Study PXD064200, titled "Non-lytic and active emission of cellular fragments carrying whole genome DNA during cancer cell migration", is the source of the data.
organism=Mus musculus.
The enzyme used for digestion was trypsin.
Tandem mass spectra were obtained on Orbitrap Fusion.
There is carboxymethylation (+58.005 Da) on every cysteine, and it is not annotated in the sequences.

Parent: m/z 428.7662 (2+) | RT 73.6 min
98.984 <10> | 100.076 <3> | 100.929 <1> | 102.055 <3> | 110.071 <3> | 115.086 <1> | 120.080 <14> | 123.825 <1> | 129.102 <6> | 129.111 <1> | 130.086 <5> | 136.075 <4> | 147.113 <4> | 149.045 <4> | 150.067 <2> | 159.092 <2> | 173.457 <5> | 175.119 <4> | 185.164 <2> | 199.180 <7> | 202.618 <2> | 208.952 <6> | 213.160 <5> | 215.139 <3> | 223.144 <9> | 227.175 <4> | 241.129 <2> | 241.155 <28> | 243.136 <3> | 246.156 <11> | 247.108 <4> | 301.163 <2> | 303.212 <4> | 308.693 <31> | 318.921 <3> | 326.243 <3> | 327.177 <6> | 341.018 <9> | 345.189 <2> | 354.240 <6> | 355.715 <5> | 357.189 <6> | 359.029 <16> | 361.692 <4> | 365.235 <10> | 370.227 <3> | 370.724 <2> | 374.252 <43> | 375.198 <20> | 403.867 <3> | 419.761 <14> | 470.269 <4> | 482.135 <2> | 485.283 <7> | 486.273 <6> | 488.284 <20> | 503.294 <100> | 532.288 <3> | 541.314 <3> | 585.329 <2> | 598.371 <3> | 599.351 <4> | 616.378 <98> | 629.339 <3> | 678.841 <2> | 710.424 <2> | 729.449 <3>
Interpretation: [+27.9949]-VLLEARK
Probability correct: 80%
Neutral mass: 855.518 Da
Peaks accounted for: y1 147.11 | y2 303.21 | y3 374.25 | y4 503.29 | y5 616.38 | y5^2 308.69 | y6^2 365.24 | b2 241.16 | b3 354.24 | b6 710.42 | b6^2 355.72 | y1-H2O 129.10 | y1-NH3 130.09 | y4-H2O 485.28 | y4-NH3 486.27 | y5-H2O 598.37 | y5-NH3 599.35 | b2-H2O 223.14 | a1 100.08 | a2 213.16 | a3 326.24 | precursor-H2O^2 419.76 | int(LL-CO) 199.18 | int(LE-CO) 215.14 | int(LL) 227.18 | int(LE) 243.14 | int(EAR) 357.19 | int(LEAR) 470.27 | E immonium 102.06